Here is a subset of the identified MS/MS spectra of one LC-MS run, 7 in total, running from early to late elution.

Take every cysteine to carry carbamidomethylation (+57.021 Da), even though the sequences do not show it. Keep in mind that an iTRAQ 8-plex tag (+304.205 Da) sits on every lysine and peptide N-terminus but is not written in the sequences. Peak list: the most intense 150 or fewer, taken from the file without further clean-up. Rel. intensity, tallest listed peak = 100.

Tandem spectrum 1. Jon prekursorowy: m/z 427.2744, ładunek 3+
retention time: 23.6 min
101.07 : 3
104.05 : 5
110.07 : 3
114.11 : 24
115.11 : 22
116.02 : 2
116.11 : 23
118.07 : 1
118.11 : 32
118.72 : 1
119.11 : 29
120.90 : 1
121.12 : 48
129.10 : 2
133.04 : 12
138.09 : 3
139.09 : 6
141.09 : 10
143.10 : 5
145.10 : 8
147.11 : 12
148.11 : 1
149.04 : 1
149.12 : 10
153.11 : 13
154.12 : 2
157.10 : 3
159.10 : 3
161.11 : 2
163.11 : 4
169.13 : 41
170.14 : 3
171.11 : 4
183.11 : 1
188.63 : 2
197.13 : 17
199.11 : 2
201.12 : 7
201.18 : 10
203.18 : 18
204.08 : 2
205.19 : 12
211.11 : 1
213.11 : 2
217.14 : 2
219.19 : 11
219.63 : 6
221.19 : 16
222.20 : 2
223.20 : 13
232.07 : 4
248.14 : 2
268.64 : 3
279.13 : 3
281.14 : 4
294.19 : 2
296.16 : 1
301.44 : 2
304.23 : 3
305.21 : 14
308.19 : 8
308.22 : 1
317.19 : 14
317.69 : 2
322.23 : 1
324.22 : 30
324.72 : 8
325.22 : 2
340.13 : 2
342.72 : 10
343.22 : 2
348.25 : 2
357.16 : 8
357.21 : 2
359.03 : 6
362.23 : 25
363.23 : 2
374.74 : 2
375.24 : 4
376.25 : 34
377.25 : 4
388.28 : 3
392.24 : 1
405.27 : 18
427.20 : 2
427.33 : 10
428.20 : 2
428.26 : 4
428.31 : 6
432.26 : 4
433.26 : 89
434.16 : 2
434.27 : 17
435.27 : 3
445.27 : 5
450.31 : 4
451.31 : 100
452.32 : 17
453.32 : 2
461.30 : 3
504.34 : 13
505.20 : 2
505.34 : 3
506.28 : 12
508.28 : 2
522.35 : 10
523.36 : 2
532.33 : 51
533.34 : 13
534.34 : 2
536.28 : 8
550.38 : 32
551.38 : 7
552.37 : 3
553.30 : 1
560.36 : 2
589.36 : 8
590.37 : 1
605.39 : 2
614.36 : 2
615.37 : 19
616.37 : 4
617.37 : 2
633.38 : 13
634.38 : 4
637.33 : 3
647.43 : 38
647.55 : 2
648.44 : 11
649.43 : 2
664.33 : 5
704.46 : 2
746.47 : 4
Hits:
1. GAVTPVK - 0.98
Precursor error: -8.4 ppm
Neutral mass: 1278.801 Da
Stretches of unproven order: none
Peak annotations: y1 = 451.31, b2 = 433.26, b3 = 532.33, reporter ion = 121.12, y3 = 647.43, y2 = 550.38, reporter ion = 118.11, y3++ = 324.22, reporter ion = 119.11, b1 = 362.23, reporter ion = 114.11, reporter ion = 116.11, reporter ion = 115.11, b4-H2O = 615.37, a2 = 405.27, b2 13C = 434.27, y1 13C = 452.32, int PV = 197.13, whole tag = 305.21, b4 = 633.38, a3 = 504.34, b3 13C = 533.34, y3 13C = 648.44, y3++ 13C = 324.72, y2 13C = 551.38, b4-H2O 13C = 616.37, b4 13C = 634.38, b2 13C2 = 435.27, a3 13C = 505.34, y3++ 13C2 = 325.22, y1 13C2 = 453.32, y4++ = 374.74, b1 13C = 363.23, b4-H2O 13C2 = 617.37, b3 13C2 = 534.34

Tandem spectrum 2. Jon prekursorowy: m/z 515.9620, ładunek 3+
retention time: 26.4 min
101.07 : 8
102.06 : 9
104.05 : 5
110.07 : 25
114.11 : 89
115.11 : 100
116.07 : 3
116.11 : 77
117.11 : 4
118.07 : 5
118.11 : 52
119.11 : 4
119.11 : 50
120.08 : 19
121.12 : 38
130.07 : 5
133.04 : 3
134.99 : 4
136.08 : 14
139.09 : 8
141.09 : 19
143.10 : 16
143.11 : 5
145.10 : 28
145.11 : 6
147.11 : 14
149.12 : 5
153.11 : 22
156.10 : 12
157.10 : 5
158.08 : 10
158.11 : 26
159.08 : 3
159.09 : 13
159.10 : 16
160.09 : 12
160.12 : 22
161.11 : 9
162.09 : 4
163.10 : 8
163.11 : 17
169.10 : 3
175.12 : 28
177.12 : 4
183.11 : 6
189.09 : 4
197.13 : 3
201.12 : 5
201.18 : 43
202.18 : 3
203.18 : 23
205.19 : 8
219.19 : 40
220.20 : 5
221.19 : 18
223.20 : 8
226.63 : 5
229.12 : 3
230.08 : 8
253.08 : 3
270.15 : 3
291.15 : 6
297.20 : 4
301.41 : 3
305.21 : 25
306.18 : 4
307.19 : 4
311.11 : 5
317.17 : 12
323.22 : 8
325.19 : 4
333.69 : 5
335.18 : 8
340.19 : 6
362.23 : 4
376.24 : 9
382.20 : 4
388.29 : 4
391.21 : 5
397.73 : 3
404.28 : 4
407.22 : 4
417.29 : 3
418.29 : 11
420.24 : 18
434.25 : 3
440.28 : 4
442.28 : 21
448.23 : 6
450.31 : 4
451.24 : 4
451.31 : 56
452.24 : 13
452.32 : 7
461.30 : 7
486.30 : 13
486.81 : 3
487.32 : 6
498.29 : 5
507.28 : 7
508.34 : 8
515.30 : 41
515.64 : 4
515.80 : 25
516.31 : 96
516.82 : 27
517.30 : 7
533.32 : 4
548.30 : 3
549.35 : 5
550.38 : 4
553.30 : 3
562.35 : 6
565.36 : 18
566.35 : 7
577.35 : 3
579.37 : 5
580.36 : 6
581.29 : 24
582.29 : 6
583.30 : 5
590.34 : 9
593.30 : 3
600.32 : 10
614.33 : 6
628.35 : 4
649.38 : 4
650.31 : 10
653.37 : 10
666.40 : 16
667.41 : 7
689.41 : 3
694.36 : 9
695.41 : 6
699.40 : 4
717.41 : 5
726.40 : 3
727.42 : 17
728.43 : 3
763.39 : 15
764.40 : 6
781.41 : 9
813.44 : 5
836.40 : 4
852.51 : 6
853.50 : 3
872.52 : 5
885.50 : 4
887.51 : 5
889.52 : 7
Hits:
1. M[+15.9949]EISVTNK - 0.99
Precursor error: -3.3 ppm
From protein: Ferritin 2 (C7M84_023351, A0A423U462)
Neutral mass: 1544.864 Da
Stretches of unproven order: none
Peak annotations: reporter ion = 115.11, reporter ion = 114.11, reporter ion = 116.11, y1 = 451.31, reporter ion = 118.11, reporter ion = 119.11, reporter ion = 121.12, whole tag = 305.21, b2 = 581.29, y2 = 565.36, y3 = 666.40, b4-H2O = 763.39, b1 = 452.24, b4 = 781.41, b3 = 694.36, imm E = 102.06, y3 13C = 667.41, y1 13C = 452.32, y5 = 852.51, b2 13C = 582.29, imm M = 104.05, reporter ion = 117.11, y3-NH3++ = 325.19, reporter ion = 119.11, y3-NH3 = 649.38, y5 13C = 853.50

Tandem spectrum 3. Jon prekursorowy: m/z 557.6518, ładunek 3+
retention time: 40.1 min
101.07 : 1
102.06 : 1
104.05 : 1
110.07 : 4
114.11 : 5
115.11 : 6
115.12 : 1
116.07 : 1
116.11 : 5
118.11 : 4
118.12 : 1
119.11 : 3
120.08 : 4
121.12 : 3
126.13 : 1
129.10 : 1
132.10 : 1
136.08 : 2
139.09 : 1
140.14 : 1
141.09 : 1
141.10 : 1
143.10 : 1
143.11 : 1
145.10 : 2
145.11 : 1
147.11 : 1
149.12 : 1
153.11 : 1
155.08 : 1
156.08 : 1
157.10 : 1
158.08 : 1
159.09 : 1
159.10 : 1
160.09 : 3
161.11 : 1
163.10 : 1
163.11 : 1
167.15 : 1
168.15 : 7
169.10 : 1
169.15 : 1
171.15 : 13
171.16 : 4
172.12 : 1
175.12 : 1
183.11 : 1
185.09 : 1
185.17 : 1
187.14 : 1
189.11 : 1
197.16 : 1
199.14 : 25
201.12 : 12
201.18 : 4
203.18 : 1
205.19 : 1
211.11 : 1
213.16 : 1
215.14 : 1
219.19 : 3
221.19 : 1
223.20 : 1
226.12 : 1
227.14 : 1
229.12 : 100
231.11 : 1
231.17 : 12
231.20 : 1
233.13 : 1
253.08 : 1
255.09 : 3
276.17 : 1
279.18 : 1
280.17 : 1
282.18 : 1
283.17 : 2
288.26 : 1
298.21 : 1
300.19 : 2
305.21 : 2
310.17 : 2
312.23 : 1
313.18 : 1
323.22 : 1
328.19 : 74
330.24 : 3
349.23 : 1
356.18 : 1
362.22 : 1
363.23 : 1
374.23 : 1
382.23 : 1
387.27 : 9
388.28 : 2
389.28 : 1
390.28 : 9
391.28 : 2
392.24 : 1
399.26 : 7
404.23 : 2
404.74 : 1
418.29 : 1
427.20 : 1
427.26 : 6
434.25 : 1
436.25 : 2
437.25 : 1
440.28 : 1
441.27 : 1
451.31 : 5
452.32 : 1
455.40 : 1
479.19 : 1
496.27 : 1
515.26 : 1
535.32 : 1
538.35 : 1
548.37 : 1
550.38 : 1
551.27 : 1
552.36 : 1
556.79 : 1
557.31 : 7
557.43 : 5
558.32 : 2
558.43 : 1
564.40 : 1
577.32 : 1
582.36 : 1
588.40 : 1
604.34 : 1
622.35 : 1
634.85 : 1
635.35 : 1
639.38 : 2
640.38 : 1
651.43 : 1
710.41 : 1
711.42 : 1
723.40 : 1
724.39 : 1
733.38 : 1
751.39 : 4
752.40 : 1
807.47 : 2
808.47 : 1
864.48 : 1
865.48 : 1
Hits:
1. MVSELPAGMK - 0.90
Precursor error: -1.2 ppm
From protein: Laminin subunit alpha (C7M84_002668, A0A423TQC0)
Neutral mass: 1669.934 Da
Stretches of unproven order: none
Peak annotations: reporter ion = 115.11, reporter ion = 116.11, y1 = 451.31, reporter ion = 114.11, reporter ion = 118.11, b4 = 751.39, reporter ion = 119.11, reporter ion = 121.12, y2-NH3++ = 283.17, b1 = 436.25, y3 = 639.38, y5 = 807.47, y5++ = 404.23, y4 = 710.41, imm E = 102.06, b2 = 535.32, b4 13C = 752.40, b5 = 864.48, b3-H2O = 604.34, y2 = 582.36, y1 13C = 452.32, b3 = 622.35, a4 = 723.40, imm M = 104.05, b5 13C = 865.48, b4-H2O = 733.38, y4 13C = 711.42, reporter ion = 115.12, b1 13C = 437.25, y5 13C = 808.47, reporter ion = 118.12

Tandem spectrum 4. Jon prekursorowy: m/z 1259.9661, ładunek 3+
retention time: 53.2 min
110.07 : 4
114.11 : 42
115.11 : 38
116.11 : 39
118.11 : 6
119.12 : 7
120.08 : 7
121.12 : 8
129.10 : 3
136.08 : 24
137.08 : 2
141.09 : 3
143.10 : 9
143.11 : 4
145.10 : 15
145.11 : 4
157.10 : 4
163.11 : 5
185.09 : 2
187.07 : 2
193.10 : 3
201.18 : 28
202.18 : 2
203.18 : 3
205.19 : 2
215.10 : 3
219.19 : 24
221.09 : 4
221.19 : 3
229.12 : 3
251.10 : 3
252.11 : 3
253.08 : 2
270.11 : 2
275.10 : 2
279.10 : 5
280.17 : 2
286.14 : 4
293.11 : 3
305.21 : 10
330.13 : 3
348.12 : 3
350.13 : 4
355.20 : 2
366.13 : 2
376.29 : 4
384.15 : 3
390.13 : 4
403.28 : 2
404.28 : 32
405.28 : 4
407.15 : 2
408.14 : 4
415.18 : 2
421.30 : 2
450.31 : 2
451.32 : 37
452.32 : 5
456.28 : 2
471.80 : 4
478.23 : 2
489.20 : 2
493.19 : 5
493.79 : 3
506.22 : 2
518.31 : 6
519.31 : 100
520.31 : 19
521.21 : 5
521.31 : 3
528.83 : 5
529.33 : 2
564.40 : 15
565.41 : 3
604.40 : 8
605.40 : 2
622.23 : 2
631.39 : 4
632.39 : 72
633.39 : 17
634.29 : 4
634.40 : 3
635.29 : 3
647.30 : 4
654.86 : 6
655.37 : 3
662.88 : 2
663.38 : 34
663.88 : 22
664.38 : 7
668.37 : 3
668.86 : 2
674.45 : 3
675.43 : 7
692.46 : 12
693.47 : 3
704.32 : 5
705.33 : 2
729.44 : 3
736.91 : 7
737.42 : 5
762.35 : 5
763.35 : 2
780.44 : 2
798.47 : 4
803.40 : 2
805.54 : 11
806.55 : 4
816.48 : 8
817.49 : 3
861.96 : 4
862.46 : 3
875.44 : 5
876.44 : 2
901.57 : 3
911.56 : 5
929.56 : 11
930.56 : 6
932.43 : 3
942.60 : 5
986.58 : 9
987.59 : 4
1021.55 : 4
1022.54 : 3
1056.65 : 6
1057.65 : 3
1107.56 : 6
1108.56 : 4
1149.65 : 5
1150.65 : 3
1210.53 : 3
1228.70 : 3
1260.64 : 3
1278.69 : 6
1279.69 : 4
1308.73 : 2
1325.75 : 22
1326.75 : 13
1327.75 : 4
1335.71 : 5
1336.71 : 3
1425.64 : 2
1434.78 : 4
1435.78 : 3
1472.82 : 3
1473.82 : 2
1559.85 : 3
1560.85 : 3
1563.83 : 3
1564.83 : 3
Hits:
1. VDIPSIGYEGVEYDVDYSFPGDNHLQIK - 0.99
Precursor error: -7.1 ppm
Neutral mass: 3776.876 Da
Stretches of unproven order: Y13-D16, G21-D22
Peak annotations: b2 = 519.31, b3 = 632.39, reporter ion = 114.11, reporter ion = 116.11, reporter ion = 115.11, y1 = 451.32, y9++ = 663.38, b1 = 404.28, imm Y = 136.08, y9 = 1325.75, y9++ 13C = 663.88, b2 13C = 520.31, b3 13C = 633.39, y2 = 564.40, y9 13C = 1326.75, y3 = 692.46, b6 = 929.56, y4 = 805.54, whole tag = 305.21, b7 = 986.58, a3 = 604.40, reporter ion = 121.12, b5 = 816.48, reporter ion = 119.12, y10++ = 736.91, y9++ 13C2 = 664.38, y3-NH3 = 675.43, b9 = 1278.69, y9-NH3++ = 654.86, y6 = 1056.65, reporter ion = 118.11, b6 13C = 930.56, int YD = 279.10, b10 = 1335.71, b8 = 1149.65, b6-H2O = 911.56, int PGDNH = 521.21, int YDVD = 493.19, y1 13C = 452.32, y6++ = 528.83, y5 = 942.60, y10++ 13C = 737.42, int EYD-H2O = 390.13, int GV = 157.10, y9 13C2 = 1327.75, int EYD = 408.14, b11 = 1434.78, y12++ = 861.96, int GYE = 350.13, int PGDNHL = 634.29, b7 13C = 987.59, b1 13C = 405.28, a1 = 376.29, int EGV = 286.14, int PSIGYE = 647.30, y4 13C = 806.55, b9 13C = 1279.69, b5-H2O = 798.47, imm H = 110.07, y5++ = 471.80, int GY = 221.09, y3 13C = 693.47, int YS = 251.10, b10 13C = 1336.71, b4 = 729.44, int NH = 252.11, y12++ 13C = 862.46, b8 13C = 1150.65, b12 = 1563.83, b11 13C = 1435.78, y10 = 1472.82, y11 = 1559.85, y3-H2O = 674.45, int YE = 293.11, int GV-CO = 129.10, int DYS-H2O = 348.12, int GY-CO = 193.10, int PGDN = 384.15, b12 13C = 1564.83, a6 = 901.57, int DI = 229.12, y9-NH3++ 13C = 655.37, y8 = 1228.70, y11 13C = 1560.85, b3 13C2 = 634.40, y6 13C = 1057.65, b5 13C = 817.49, int DV = 215.10, b2 13C2 = 521.31, int DVD = 330.13, y9-NH3 = 1308.73, int GYEG = 407.15, y10 13C = 1473.82, int PGD = 270.11, int YE-H2O = 275.10, int EGVE = 415.18, y6++ 13C = 529.33, int PSIG = 355.20, int EG = 187.07, y4++ = 403.28, int PS = 185.09, a3 13C = 605.40, int DYS = 366.13, imm Y 13C = 137.08

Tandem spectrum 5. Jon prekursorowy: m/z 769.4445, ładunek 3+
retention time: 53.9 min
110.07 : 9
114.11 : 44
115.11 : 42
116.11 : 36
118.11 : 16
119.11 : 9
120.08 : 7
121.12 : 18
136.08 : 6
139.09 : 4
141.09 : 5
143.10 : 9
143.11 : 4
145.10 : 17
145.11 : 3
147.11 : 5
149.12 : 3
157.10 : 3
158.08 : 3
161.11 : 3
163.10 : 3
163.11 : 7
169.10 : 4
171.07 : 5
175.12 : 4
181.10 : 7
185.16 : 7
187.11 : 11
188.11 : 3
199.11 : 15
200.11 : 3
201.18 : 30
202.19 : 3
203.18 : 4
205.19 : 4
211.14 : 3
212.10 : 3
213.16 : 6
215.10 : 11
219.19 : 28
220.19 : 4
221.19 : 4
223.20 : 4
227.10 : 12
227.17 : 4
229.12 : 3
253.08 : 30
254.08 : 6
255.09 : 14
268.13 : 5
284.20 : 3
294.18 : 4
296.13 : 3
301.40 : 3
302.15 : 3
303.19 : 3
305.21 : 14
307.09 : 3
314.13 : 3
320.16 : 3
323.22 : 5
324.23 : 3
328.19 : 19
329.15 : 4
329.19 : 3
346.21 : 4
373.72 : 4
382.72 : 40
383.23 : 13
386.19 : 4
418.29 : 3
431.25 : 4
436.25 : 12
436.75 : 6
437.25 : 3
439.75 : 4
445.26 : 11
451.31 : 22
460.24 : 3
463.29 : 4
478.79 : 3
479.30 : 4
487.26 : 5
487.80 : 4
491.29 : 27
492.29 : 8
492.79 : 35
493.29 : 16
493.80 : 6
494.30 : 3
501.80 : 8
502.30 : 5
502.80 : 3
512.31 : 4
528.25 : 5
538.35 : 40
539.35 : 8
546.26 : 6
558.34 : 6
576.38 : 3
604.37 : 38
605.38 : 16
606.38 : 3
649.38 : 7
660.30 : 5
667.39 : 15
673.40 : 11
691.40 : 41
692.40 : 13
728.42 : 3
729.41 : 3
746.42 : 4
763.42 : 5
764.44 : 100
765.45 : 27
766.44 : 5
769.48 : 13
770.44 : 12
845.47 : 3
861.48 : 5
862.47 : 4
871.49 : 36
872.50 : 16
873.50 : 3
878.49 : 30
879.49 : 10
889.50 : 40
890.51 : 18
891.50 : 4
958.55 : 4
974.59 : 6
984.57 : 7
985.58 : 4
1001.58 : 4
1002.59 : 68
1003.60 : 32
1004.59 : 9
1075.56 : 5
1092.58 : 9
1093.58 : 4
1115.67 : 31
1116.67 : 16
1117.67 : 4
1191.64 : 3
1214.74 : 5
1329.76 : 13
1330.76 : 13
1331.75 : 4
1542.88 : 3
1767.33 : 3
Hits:
1. WISPTILVDVNPESK - 0.99
Precursor error: -1.1 ppm
From protein: Aldehyde dehydrogenase family 3 member B1 (C7M84_011378, A0A3R7Q7A4)
Neutral mass: 2305.312 Da
Stretches of unproven order: P4-T5
Peak annotations: y4 = 764.44, b6 = 1002.59, reporter ion = 114.11, reporter ion = 115.11, b3 = 691.40, y4++ = 382.72, b5 = 889.50, y2 = 538.35, b2 = 604.37, reporter ion = 116.11, b5-H2O = 871.49, b6 13C = 1003.60, b7 = 1115.67, y5 = 878.49, y4 13C = 765.45, b1 = 491.29, y1 = 451.31, int LVD = 328.19, b5 13C = 890.51, reporter ion = 121.12, b7 13C = 1116.67, reporter ion = 118.11, b5-H2O 13C = 872.50, b2 13C = 605.38, int PT = 199.11, y3 = 667.39, whole tag = 305.21, b3 13C = 692.40, b9 13C = 1330.76, y4++ 13C = 383.23, b9 = 1329.76, int PE = 227.10, int VD-CO = 187.11, b3-H2O = 673.40, int VD = 215.10, y5 13C = 879.49, reporter ion = 119.11, y7 = 1092.58, b1 13C = 492.29, y2 13C = 539.35, int PT-H2O = 181.10, int LV-CO = 185.16, b6-H2O = 984.57, y3-H2O = 649.38, a6 = 974.59, int LV = 213.16, b8 = 1214.74, y7-NH3 = 1075.56, parent-H2O+++ = 763.42, y4 13C2 = 766.44, int DVN = 329.15, int IL = 227.17, y4-H2O++ = 373.72, b7 13C2 = 1117.67, a1 = 463.29, y4-H2O = 746.42, b6-H2O 13C = 985.58, y7 13C = 1093.58, y5++ = 439.75, a2 = 576.38, y8 = 1191.64, int NP = 212.10, b5-H2O 13C2 = 873.50, b2 13C2 = 606.38, int PES = 314.13, int PT 13C = 200.11, int LVD 13C = 329.19, int VD-CO 13C = 188.11, b11 = 1542.88

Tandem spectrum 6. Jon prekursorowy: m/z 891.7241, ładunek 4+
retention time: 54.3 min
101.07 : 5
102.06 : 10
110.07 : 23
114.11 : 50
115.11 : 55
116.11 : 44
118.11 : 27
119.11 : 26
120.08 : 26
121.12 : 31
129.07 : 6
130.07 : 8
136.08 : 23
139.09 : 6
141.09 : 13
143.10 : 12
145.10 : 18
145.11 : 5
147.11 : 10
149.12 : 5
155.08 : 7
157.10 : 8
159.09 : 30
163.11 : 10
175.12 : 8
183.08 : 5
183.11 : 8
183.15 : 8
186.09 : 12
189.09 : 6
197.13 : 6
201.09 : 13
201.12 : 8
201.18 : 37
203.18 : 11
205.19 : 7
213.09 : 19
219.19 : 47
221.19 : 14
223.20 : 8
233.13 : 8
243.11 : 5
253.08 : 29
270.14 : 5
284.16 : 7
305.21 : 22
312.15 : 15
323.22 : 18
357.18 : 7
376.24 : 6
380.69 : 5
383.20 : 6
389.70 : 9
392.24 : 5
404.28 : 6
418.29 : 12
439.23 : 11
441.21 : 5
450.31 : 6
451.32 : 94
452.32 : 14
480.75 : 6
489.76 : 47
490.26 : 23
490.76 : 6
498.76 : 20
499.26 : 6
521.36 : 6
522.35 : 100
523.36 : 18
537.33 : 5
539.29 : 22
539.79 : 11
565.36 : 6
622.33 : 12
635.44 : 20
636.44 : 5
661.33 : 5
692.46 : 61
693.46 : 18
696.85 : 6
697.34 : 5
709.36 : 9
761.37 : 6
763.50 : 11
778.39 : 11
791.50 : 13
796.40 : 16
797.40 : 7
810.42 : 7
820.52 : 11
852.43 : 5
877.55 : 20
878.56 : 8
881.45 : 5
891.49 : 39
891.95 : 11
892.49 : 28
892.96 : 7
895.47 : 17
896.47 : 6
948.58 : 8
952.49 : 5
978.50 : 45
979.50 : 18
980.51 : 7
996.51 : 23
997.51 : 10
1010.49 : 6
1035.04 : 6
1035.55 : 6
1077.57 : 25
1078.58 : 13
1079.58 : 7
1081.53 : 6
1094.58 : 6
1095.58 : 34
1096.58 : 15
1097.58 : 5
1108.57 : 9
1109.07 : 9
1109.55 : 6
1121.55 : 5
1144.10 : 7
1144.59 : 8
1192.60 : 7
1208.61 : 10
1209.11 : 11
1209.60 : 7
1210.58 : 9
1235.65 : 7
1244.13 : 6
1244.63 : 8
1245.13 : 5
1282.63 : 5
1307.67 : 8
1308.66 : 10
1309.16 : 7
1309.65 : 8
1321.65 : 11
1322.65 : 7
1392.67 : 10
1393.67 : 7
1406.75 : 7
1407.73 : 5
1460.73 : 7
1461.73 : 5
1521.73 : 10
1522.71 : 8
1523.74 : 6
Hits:
1. STESSVTVPDVPSIHDLFAEAEAGGAGLAK - 0.99
Precursor error: +1.6 ppm
Neutral mass: 3562.867 Da
Stretches of unproven order: T2-E3, P9-D10, P12-D16
Peak annotations: y2 = 522.35, y1 = 451.32, y4 = 692.46, reporter ion = 115.11, reporter ion = 114.11, b16++ = 978.50, reporter ion = 116.11, b8 = 1095.58, reporter ion = 121.12, reporter ion = 118.11, reporter ion = 119.11, b8-H2O = 1077.57, b7 = 996.51, imm H = 110.07, y3 = 635.44, y7 = 877.55, int PD = 213.09, y2 13C = 523.36, y4 13C = 693.46, b6 = 895.47, b5 = 796.40, int VPD = 312.15, b8 13C = 1096.58, y1 13C = 452.32, b8-H2O 13C = 1078.58, int AE = 201.09, int AGG = 186.09, b3 = 622.33, b20++ 13C = 1209.11, b5-H2O = 778.39, y5 = 763.50, y6 = 820.52, b7 13C = 997.51, imm E = 102.06, b20++ = 1208.61, b22++ = 1308.66, b18++ 13C = 1109.07, b18++ = 1108.57, b4 = 709.36, b22++ 13C2 = 1309.65, int VT-H2O = 183.11, y8 = 948.58, y7 13C = 878.56, b21++ 13C = 1244.63, b10 = 1307.67, int VT = 201.12, b20++ 13C2 = 1209.60, b5 13C = 797.40, b22++ 13C = 1309.16, b8-H2O 13C2 = 1079.58, b11 = 1406.75, b19++ = 1144.10, int VPS = 284.16, b17++ 13C = 1035.55, b6 13C = 896.47, b17++ = 1035.04, int AG = 129.07, b21++ = 1244.13, int VP = 197.13, b8 13C2 = 1097.58, int AG-CO = 101.07, int AE-H2O = 183.08, y26+++ = 952.49, int GGAG = 243.11, b1 = 392.24, y3 13C = 636.44, b21++ 13C2 = 1245.13

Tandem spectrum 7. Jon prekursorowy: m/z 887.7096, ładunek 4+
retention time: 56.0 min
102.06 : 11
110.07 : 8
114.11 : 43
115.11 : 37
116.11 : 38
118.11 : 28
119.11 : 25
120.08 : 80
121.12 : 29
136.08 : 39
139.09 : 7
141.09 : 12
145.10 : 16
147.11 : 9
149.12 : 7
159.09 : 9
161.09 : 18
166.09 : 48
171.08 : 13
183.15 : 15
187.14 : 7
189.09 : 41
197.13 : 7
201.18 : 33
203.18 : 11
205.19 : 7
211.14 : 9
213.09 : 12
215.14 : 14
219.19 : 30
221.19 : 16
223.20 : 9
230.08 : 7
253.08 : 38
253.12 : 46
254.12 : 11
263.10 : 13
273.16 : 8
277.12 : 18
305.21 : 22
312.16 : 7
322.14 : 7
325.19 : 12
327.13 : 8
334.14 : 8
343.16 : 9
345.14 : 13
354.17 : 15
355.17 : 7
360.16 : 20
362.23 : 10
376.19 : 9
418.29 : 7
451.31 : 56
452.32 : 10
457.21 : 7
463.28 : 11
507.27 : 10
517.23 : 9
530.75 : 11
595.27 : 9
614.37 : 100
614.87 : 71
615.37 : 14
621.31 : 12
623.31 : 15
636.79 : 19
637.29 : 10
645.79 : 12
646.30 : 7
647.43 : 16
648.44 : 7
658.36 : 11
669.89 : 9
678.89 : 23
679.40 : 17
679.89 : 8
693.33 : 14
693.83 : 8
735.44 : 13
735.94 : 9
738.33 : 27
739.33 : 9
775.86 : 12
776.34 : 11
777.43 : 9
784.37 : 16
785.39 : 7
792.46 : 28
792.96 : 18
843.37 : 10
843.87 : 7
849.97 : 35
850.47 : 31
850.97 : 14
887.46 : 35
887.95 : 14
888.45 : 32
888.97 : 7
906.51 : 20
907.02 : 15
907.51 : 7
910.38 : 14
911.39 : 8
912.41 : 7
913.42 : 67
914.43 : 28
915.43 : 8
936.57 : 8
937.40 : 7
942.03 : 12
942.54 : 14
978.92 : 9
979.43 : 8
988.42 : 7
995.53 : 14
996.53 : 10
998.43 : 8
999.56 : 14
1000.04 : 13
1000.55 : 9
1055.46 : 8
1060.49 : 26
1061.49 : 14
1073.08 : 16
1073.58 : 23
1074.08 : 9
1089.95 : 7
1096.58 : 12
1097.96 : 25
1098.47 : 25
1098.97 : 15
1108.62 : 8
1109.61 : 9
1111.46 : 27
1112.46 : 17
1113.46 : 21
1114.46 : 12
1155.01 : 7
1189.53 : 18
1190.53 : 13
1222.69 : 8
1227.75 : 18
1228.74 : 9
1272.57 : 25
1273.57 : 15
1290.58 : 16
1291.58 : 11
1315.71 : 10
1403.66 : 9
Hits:
1. SDNYEFETLFDALDNIEPPTRPLDK - 0.99
Precursor error: +3.2 ppm
From protein: Elongation factor 1-alpha (EF1a, G3EQI7)
Neutral mass: 3546.809 Da
Stretches of unproven order: S1-D2, F10-D11, P18-D24
Peak annotations: y8++ = 614.37, y8++ 13C = 614.87, b5 = 913.42, y1 = 451.31, reporter ion = 114.11, imm Y = 136.08, reporter ion = 116.11, reporter ion = 115.11, y12++ = 849.97, y12++ 13C = 850.47, reporter ion = 121.12, reporter ion = 118.11, y11++ = 792.46, b5 13C = 914.43, b6 = 1060.49, reporter ion = 119.11, b8-H2O = 1272.57, y9++ = 678.89, y16++ 13C = 1073.58, y13++ = 906.51, y11++ 13C = 792.96, y8 = 1227.75, b7 = 1189.53, y16++ = 1073.08, b8 = 1290.58, b4 = 784.37, b8-H2O 13C = 1273.57, y13++ 13C = 907.02, y8++ 13C2 = 615.37, y12++ 13C2 = 850.97, b6 13C = 1061.49, y14++ 13C = 942.54, b7 13C = 1190.53, y10++ = 735.44, y14++ = 942.03, b3 = 621.31, imm E = 102.06, b8 13C = 1291.58, y1 13C = 452.32, b2 = 507.27, y16++ 13C2 = 1074.08, int LFD = 376.19, y8 13C = 1228.74, y10++ 13C = 735.94, int LDN = 343.16, y9-H2O++ = 669.89, b9 = 1403.66, int FDA = 334.14, b5 13C2 = 915.43

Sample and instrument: Sample species: Penaeus vannamei. Hepatopancreas protein extraction, iTRAQ labelling of pooled subgroups (3 per group), LC-MS/MS on a Q Exactive HF. Recorded for this sample: material: hepatopancreas; treatment: white spot syndrome virus infection; time: 12 h post infection. Digestion was done with trypsin. The instrument was Q Exactive HF.